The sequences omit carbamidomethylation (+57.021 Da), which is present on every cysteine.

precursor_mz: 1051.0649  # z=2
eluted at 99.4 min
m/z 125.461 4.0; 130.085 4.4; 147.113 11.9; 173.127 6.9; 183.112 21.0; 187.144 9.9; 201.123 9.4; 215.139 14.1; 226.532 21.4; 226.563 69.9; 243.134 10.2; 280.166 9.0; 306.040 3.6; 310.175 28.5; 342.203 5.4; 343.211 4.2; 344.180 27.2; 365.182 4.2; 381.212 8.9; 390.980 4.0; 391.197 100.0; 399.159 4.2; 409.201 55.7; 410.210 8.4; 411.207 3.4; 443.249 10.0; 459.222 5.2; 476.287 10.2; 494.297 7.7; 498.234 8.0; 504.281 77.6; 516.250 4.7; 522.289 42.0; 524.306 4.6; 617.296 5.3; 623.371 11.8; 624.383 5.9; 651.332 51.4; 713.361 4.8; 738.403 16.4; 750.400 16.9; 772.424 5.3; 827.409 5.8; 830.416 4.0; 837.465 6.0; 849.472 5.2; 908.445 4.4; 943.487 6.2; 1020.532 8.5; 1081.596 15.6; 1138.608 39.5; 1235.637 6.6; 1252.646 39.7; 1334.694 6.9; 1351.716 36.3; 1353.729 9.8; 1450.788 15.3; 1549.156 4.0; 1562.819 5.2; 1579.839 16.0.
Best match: (-17.03)-QPVTLEVVNGPFVDTIVYK (99%)
Modifications: cyclisation to pyroglutamate on the N-terminus
Elemental formula: C99H153N21O29
Precursor error: +0.4 ppm
Intensity explained: 78%
Bonds covered: 12 of 18
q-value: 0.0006
Observed mass: 2100.115 Da
Identified fragments: y1-NH3 at 130.085 | y1 at 147.113 | internal-VT-CO at 173.127 | internal-VT-H2O at 183.112 | internal-TL-CO at 187.144 | internal-VT at 201.123 | internal-TL at 215.139 | internal-LE at 243.134 | a3 at 280.166 | y2 at 310.175 | internal-LEV at 342.203 | internal-TLE at 344.180 | a4 at 381.212 | b4-H2O at 391.197 | b4 at 409.201 | internal-VTLE at 443.249 | internal-PFVD at 459.222 | a5 at 494.297 | b5-H2O at 504.281 | b5 at 522.289 | y5 at 623.371 | b6 at 651.332 | y6 at 738.403 | b7 at 750.400 | y7 at 837.465 | b8 at 849.472 | b10 at 1020.532 | y9 at 1081.596 | y10 at 1138.608 | y11-NH3 at 1235.637 | y11 at 1252.646 | y12-NH3 at 1334.694 | y12 at 1351.716 | y13 at 1450.788 | y14-NH3 at 1562.819 | y14 at 1579.839

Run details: The study asks which enzymes the thermophilic anaerobic bacterium Fervidobacterium sp. 21710 uses to degrade chicken feather keratin. Cells were grown with feather or glucose as sole carbon source, and both the cellular proteome and the exoproteome were analysed by label-free shotgun proteomics and compared between feather and glucose cultures. Sample details: organism: Fervidobacterium sp; strain: DSM 21710; genome: CP126500. The peptides result from digestion with trypsin. Tandem mass spectra were obtained on Orbitrap Exploris 480.